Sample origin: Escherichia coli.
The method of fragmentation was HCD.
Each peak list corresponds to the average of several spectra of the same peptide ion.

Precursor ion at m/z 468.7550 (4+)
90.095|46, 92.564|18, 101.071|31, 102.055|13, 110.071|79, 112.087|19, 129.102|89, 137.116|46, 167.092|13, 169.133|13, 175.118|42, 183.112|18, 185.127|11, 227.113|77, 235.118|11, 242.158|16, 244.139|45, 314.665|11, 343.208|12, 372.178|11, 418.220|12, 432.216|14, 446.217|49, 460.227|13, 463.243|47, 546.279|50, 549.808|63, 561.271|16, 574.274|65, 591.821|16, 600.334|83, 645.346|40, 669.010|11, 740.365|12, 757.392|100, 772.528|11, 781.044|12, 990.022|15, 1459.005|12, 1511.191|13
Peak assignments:
101.071,immonium Q
112.087,immonium R-NH3
175.118,y1
227.113,b2-NH3
244.139,b2
343.208,b3
418.220,a4
446.217,b4
460.227,y4
546.279,a5
549.808,y10++
561.271,y5
574.274,b5
591.821,y11-NH3++
600.334,y11++
740.365,y7-NH3
757.392,y7
Suggested sequence: SRVCQVTGKRPVTGNNR (0.99)
Modified residues: none
Monoisotopic mass: 1870.9908 Da
Bonds covered: 10 of 16
Protein match: Large ribosomal subunit protein bL28 (rpmB, P0A7M2)
Organism: Escherichia coli
Residues the ladder does not order: S1-R2, G8-R10, P11-V12, G14-N16